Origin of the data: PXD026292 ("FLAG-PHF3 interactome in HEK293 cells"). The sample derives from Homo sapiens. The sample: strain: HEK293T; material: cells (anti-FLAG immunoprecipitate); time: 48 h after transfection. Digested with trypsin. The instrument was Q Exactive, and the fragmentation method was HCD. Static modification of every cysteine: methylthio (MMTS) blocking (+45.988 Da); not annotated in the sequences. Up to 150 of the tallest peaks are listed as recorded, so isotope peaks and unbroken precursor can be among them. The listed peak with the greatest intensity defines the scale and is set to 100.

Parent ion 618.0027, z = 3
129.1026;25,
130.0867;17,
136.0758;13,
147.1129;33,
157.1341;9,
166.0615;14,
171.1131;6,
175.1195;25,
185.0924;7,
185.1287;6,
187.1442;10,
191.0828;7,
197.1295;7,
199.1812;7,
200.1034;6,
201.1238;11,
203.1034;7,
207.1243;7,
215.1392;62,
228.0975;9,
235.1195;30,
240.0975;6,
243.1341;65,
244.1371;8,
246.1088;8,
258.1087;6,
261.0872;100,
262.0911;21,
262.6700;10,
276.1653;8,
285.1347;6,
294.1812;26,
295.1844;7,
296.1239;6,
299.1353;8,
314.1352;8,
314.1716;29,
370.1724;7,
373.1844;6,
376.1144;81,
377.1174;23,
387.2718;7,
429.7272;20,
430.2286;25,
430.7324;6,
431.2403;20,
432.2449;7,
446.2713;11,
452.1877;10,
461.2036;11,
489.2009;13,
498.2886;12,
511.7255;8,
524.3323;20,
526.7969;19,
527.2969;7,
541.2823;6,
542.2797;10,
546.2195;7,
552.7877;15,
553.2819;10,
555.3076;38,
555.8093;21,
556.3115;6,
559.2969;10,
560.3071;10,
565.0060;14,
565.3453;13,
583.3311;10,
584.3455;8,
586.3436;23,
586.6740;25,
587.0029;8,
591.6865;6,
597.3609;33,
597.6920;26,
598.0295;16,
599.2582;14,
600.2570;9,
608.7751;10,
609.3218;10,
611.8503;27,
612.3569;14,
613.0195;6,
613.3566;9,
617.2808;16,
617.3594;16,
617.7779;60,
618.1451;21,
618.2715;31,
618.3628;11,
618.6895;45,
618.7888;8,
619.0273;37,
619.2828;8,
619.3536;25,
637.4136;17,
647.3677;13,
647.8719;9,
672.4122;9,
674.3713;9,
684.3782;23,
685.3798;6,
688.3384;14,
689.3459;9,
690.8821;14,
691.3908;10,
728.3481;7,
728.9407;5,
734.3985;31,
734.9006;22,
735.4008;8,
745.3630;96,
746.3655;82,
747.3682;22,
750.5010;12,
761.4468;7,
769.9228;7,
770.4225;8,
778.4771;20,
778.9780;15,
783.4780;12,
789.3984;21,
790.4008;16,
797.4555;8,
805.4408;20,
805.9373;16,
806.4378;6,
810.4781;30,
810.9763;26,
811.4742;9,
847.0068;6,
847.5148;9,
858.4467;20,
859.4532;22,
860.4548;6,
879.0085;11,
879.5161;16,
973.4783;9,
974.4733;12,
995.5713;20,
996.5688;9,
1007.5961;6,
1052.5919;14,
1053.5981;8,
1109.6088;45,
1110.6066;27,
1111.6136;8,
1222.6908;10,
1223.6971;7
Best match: LEAASSALGGPTLTHAVTR 99%
PTMs: none
Formula: C79H134N24O27
Theoretical neutral mass: 1850.9850 Da
Precursor error: +0.7 ppm
Species: Homo sapiens
Stretches of unproven order: L1-E2, P11-T12, A16-V17
Assigned peaks: 175.12 = y1+ +R | 276.17 = y2+ +T | 446.27 = y4+ +AV | 583.33 = y5+ +H | 684.38 = y6+ +T | 797.46 = y7+ +L | 995.57 = y9+ +PT | 498.29 = y9++ | 1052.59 = y10+ +G | 526.80 = y10++ | 1109.61 = y11+ +G | 555.31 = y11++ | 1222.69 = y12+ +L | 611.85 = y12++ | 647.37 = y13++ +A | 690.88 = y14++ +S | 734.40 = y15++ +S | 769.92 = y16++ +A | 805.44 = y17++ +A | 243.13 = b2+ +LE | 314.17 = b3+ +A | 215.14 = a2+ | 228.10 = ASS-H2O internal | 246.11 = ASS internal | 244.14 = b2+ 13C | 527.30 = y10++ 13C | 555.81 = y11++ 13C | 556.31 = y11++ 13C2 | 612.36 = y12++ 13C | 647.87 = y13++ 13C | 685.38 = y6+ 13C | 734.90 = y15++ 13C | 735.40 = y15++ 13C2 | 770.42 = y16++ 13C | 805.94 = y17++ 13C | 806.44 = y17++ 13C2 | 996.57 = y9+ 13C | 1053.60 = y10+ 13C | 1110.61 = y11+ 13C | 1111.61 = y11+ 13C2 | 1223.70 = y12+ 13C